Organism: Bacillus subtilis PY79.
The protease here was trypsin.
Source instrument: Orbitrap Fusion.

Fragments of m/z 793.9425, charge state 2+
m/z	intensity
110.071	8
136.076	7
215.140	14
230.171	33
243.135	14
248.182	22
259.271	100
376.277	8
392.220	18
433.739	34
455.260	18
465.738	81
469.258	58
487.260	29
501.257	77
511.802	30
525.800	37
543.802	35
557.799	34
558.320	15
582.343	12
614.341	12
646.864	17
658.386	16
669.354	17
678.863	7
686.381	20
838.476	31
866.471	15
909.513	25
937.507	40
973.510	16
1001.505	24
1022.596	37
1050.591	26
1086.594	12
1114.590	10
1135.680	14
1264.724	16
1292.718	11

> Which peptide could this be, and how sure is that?
(+229.16)-RGDGAPM(+15.99)AIIELV
Estimated confidence: almost certain

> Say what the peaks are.
b3 = 558.32, b5 = 686.38, b6++ = 392.22, b7++ = 465.74, b8 = 1001.51, b8++ = 501.26, b9 = 1114.59, b9++ = 557.80, b10++ = 614.34, b11++ = 678.86, b5-NH3 = 669.35, b7-CH4SO = 866.47, b8-CH4SO = 937.51, b9-CH4SO = 1050.59, b11-CH4SO = 1292.72, a5 = 658.39, a8 = 973.51, a9 = 1086.59, tag ion = 230.17

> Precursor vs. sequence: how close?
The m/z calculates to 793.9423, so the error is +0.2 ppm.